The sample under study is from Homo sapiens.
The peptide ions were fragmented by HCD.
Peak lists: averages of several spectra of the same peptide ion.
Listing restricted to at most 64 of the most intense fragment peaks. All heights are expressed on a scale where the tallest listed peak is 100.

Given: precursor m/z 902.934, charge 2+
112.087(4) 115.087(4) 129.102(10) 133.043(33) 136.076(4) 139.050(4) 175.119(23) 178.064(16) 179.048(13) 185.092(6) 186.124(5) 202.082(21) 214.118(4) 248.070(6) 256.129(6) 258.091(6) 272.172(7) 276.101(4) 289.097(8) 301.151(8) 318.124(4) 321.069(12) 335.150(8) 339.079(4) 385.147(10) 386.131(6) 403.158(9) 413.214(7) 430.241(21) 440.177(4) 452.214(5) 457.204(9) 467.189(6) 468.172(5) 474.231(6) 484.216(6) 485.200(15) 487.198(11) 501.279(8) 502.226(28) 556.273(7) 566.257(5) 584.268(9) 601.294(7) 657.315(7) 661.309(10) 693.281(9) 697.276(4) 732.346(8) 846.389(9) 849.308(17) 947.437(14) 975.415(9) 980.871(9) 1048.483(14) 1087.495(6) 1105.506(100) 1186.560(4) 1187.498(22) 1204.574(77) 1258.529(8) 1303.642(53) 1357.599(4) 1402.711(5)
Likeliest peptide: SNSNVVVGTTNAC(+57.02)APSAR
Confidence: 0.99
Molecular formula: C71H121N25O28S; Bond coverage: 13 of 17; Protein: Keratin, type II cuticular Hb6 (KRT86, O43790); Residues: 458-475; Order not shown by the fragments: S1-N2, S3-N4, P15-A17
Identified fragments: 112.087 [Imm-R-17], 133.043 [Imm-C(cam)], 175.119 [y(1)], 185.092 [internal-PS], 186.124 [internal-NV-28], 202.082 [b(2)], 214.118 [internal-NV], 256.129 [internal-APS], 301.151 [internal-SNV], 385.147 [b(4)-18], 386.131 [b(4)-17], 403.158 [b(4)], 413.214 [y(4)-17], 430.241 [y(4)], 474.231 [a(5)], 484.216 [b(5)-18], 485.200 [b(5)-17], 501.279 [y(5)], 502.226 [b(5)], 584.268 [b(6)-17], 601.294 [b(6)], 661.309 [y(6)], 732.346 [y(7)], 846.389 [y(8)], 947.437 [y(9)], 1048.483 [y(10)], 1087.495 [y(11)-18], 1105.506 [y(11)], 1186.560 [y(12)-18], 1204.574 [y(12)], 1303.642 [y(13)], 1402.711 [y(14)]